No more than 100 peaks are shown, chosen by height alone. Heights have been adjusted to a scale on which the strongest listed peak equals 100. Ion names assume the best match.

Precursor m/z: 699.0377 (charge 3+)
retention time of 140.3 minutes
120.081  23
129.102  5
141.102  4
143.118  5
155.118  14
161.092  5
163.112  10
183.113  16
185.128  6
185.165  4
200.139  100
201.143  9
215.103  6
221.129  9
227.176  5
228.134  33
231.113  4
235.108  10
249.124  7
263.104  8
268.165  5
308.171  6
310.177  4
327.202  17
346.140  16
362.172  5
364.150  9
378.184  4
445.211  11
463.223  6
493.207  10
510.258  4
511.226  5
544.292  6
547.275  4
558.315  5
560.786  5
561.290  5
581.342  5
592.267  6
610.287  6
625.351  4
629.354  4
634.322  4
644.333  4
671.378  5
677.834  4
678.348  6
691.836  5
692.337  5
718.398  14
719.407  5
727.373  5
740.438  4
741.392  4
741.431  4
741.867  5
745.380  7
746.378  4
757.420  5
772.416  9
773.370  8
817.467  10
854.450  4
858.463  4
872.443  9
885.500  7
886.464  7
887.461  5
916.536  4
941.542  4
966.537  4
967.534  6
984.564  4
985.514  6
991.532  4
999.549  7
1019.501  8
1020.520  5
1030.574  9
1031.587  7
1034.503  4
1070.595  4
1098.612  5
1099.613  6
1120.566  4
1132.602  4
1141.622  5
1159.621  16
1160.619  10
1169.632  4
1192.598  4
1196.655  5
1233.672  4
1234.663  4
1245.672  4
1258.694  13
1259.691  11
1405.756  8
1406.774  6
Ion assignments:
161.092: y2+
581.342: y6+
718.398: y7+
817.467: y8+
916.536: y9+
1030.574: y10+
1159.621: y11+
1258.694: y12+
1405.756: y13+
228.134: b2+
327.202: b3+
310.177: b3-NH3+
200.139: a2+
308.171: internal GHI
346.140: internal DFT-H2O
362.172: internal VDF
364.150: internal DFT
120.081: imm. F
201.143: a2+ isotope
719.407: y7+ isotope
1031.587: y10+ isotope
1160.619: y11+ isotope
1259.691: y12+ isotope
Best candidate: NLVDFTFVENVVHGHILAA, probability 99%
Modified residues: none
Molecular formula: C97H147N25O27
Theoretical neutral mass: 2094.0898 Da
Precursor error: +0.7 ppm
Intensity explained: 44%
Bond coverage: 11 of 18

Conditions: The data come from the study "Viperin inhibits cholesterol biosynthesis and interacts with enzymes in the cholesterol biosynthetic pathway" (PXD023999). The biological source of the sample is Homo sapiens. The sample: strain: HEK293T; material: cells; genotype: 3x-FLAG-viperin overexpression; treatment: anti-FLAG pull-down; extract: anti-FLAG immunoprecipitation. Proteolysis was carried out with trypsin. The instrument in this experiment was Orbitrap Fusion; ions were fragmented by HCD.